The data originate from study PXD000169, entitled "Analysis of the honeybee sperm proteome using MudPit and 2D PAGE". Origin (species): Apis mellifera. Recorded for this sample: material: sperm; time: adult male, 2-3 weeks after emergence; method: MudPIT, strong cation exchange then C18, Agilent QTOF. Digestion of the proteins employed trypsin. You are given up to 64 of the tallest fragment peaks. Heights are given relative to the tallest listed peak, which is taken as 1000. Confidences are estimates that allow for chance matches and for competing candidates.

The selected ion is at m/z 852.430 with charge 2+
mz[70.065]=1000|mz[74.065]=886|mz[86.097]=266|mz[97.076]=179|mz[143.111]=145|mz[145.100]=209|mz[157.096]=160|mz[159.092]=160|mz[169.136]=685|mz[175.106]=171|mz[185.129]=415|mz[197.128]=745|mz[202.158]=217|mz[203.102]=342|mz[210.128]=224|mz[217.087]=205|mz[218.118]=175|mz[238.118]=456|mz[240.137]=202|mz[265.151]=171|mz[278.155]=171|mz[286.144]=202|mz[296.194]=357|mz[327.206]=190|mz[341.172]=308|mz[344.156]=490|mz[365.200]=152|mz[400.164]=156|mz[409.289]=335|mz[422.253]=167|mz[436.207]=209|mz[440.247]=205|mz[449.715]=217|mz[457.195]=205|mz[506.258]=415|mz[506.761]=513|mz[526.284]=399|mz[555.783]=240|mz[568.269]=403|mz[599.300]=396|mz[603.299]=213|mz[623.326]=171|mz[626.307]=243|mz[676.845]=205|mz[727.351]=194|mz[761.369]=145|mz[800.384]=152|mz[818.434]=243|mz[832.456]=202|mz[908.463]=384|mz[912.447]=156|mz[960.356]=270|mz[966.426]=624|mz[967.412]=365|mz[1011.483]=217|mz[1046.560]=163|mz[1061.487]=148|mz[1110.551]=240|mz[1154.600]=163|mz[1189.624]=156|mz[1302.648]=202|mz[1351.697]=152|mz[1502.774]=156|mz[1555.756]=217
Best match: VPVITDIPWDYEEK
Confidence: probable, 85%
PTMs: none
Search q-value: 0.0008
Species: Apis mellifera
Measured neutral mass: 1702.845 Da
Termini: one end was not made by the enzyme
Explained peaks:
Imm-P: 70.065
Imm-L/I: 86.097
Imm-W: 159.092
a2: 169.136
b2: 197.128
b3: 296.194
b4: 409.289
int(PVITD): 526.284
y4: 568.269
y7: 966.426
y8-H2O: 1061.487